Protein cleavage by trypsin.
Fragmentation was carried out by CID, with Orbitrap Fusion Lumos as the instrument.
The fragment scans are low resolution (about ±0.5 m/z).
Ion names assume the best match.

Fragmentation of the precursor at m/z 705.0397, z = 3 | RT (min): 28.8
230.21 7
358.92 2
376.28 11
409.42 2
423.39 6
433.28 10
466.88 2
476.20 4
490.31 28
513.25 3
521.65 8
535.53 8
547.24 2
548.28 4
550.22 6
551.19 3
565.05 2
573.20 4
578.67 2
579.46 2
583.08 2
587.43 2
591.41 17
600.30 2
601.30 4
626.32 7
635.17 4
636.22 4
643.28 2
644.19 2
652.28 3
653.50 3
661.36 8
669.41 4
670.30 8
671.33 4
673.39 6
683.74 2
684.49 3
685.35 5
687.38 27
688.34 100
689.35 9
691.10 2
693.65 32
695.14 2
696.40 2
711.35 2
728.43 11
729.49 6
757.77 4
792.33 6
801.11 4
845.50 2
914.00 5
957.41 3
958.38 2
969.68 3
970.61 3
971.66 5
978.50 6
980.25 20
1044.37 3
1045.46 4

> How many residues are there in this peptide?
Peptide length = 14 residues.

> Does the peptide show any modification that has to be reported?
Yes. Present: a TMT 6/10/11-plex tag on the N-terminus and a TMT 6/10/11-plex tag on K1.

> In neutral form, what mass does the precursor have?
Neutral mass = 3 × (m/z − 1.00728) = 2112.097 Da.

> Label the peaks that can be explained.
a2 = 688.34; b8++ = 693.65; y10++ = 591.41; y6 = 728.43; y6 isotope = 729.49; y8 = 957.41; y9 = 1044.37; y4 = 513.25; y8 isotope = 958.38; y5 = 600.30; b3 = 845.50; b1 = 587.43

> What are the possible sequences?
(tmt)-K(tmt)EESHSNDQSPQIR (firm)